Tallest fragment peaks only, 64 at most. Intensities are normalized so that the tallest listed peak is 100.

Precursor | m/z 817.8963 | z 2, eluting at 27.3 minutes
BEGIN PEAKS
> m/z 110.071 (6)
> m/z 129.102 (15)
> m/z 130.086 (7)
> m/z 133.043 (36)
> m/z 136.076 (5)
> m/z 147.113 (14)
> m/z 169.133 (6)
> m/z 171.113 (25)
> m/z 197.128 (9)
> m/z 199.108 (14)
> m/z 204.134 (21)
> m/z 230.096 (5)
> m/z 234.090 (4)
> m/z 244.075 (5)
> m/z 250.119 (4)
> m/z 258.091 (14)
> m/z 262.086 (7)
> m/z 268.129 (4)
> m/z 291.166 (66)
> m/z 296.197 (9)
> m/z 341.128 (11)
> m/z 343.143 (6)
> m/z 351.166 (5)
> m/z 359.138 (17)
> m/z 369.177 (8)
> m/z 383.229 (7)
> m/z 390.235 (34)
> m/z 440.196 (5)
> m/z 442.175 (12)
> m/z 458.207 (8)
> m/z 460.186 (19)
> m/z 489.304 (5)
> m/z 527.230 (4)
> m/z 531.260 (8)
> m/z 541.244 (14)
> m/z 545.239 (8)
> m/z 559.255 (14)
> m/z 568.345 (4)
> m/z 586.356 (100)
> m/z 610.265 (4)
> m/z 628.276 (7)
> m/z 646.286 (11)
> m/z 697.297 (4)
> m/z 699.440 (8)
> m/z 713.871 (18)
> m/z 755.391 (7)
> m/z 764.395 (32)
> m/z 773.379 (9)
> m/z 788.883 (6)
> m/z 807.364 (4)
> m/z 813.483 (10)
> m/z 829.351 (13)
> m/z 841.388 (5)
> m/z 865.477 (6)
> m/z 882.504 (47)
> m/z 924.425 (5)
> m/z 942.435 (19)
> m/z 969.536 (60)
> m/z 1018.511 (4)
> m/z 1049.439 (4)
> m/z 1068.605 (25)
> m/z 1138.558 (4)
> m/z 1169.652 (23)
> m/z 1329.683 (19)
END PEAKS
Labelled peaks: -
Peptide call: unassigned
Precursor neutral mass: 1633.778 Da

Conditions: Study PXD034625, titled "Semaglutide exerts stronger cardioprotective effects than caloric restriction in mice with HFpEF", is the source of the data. The specimen is from Mus musculus. Proteins from plasma digested with trypsin, peptides fractionated offline (Dionex Ultimate 3000), separated by Easy-nLC 1200 and measured on Orbitrap Exploris 480 or Q Exactive HF; DDA library runs, DIA for samples. Sample conditions: material: blood plasma. The proteins had been digested by trypsin. Precursor fragmentation: HCD.